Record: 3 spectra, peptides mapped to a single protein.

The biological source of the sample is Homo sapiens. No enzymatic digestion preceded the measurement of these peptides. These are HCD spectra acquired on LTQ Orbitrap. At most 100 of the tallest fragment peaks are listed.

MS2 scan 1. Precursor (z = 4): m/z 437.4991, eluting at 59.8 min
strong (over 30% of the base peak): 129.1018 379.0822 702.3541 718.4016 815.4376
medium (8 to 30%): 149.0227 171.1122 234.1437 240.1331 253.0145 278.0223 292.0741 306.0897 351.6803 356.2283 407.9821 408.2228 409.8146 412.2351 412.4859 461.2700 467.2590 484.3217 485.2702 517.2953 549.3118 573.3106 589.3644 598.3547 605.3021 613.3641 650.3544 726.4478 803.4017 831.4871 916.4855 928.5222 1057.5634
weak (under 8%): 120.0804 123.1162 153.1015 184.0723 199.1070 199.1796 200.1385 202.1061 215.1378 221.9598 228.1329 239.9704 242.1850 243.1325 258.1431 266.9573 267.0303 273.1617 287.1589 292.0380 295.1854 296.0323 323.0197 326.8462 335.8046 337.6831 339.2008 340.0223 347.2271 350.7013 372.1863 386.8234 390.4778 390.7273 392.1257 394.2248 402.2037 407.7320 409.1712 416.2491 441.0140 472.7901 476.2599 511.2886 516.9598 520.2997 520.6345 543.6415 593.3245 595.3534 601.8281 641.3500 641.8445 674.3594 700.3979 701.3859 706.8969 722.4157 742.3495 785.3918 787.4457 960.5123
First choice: TPTRFAEIIEKNLKS [confident]
Assigned peaks: imm. F 120.0804, a2 171.1122, b2 199.1070, y2 234.1437, y5++ 295.1854, b6++ 337.6831, y3 347.2271, y6-H2O++ 350.7013, b7++ 402.2037, y7-NH3++ 407.7320, y14++++ 412.2351, y14++++ isotope 412.4859, y7++ 416.2491, y4 461.2700, y8++ 472.7901, y13+++ 516.9598, y13+++ isotope 517.2953, y14+++ 549.3118, y5 589.3644, b6 674.3594, y6-H2O 700.3979, y6-NH3 701.3859, y6 718.4016, b7-H2O 785.3918, b7 803.4017, y7 831.4871, b8 916.4855

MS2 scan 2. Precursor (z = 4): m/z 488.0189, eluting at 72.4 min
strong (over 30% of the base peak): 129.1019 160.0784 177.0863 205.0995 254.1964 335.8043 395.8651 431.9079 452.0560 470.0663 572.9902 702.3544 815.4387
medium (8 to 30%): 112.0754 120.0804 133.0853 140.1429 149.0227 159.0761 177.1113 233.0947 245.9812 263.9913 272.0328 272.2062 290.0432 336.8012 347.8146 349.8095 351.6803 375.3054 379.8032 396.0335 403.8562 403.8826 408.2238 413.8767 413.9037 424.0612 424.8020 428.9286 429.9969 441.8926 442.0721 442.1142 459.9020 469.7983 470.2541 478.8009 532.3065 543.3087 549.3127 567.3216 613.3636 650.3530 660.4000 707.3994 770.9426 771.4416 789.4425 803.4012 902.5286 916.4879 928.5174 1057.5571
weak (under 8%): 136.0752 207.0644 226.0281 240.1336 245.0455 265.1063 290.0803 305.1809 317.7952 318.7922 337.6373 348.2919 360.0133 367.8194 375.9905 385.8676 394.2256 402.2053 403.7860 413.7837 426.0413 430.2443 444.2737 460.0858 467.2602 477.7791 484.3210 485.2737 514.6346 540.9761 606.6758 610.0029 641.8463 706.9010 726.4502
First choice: MTPTRFAEIIEKNLKSA [confident]
Assigned peaks: imm. F 120.0804, y2-H2O 159.0761, y2 177.0863, a2 205.0995, b2 233.0947, y3 305.1809, y15++++ 429.9969, y15++++ isotope 430.2443, y5 532.3065, y15+++ 572.9902, y16+++ 606.6758, precursor+++ 650.3530, y6 660.4000, y7 789.4425, y8 902.5286

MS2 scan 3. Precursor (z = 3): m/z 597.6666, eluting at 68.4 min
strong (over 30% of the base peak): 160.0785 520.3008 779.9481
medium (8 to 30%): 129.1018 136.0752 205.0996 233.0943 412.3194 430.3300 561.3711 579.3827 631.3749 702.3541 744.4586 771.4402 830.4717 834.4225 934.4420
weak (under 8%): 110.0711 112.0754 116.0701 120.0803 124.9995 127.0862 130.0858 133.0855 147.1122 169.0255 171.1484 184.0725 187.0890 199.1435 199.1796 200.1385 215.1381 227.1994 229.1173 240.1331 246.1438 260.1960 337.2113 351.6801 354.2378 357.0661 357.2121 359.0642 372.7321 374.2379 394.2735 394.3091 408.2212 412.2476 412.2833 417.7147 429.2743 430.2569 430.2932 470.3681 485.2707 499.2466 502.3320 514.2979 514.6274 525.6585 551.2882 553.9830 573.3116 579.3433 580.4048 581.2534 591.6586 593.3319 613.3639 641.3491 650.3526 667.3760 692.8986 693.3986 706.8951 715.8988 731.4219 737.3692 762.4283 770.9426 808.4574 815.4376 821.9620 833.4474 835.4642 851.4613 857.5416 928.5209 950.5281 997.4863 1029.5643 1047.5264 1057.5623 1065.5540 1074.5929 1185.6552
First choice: MTPTRFAEIIEKNLK [confident]
Assigned peaks: imm. F 120.0803, y1-H2O 129.1018, y1-NH3 130.0858, y1 147.1122, a2 205.0996, b2 233.0943, y2 260.1960, y3-NH3 357.2121, y6++ 372.7321, y3 374.2379, y7++ 429.2743, int. IEKN 485.2707, y4 502.3320, y13+++ 520.3008, y14+++ 553.9830, int. PTRFA 573.3116, precursor-H2O+++ 591.6586, y5-H2O 613.3639, y5 631.3749, int. PTRFAE 702.3541, y12++ 731.4219, y6 744.4586, y13-H2O++ 770.9426, y13-NH3++ 771.4402, y13++ 779.9481, y14-NH3++ 821.9620, y14++ 830.4717, y7 857.5416, b8 934.4420, b9 1047.5264

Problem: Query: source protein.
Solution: Cytosol aminopeptidase (LAP3, P28838).

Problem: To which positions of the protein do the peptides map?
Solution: MTPTRFAEIIEKNLK (210-224), MTPTRFAEIIEKNLKSA (210-226), TPTRFAEIIEKNLKS (211-225).

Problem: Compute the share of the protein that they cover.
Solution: They cover 3% of the protein, 17 of its 519 residues.